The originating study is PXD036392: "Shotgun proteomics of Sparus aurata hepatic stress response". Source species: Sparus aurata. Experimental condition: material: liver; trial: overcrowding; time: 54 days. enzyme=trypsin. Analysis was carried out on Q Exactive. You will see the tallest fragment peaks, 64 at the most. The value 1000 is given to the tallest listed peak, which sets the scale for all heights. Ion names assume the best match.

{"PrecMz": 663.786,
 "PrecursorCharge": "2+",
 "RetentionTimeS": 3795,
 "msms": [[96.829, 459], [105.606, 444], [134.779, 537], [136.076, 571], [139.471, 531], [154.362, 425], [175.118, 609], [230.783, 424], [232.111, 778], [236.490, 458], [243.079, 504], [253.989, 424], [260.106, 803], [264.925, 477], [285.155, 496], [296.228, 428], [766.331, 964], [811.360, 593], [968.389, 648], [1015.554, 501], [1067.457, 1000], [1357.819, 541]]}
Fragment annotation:
175.118 y1
232.111 a2
260.106 b2
766.331 y6
968.389 y8
1067.457 y9
ID: VC[+57.0215]VSDFEDEAR, probable, 90%
Mods: carbamidomethylation on C2
Elemental formula: C54H83N15O22S
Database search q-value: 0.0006
From protein: (S)-2-hydroxy-acid oxidase (hao1, A0A671VAE1)
Order not fixed by the main ion series: V1-C2, S4-D5, F6-A10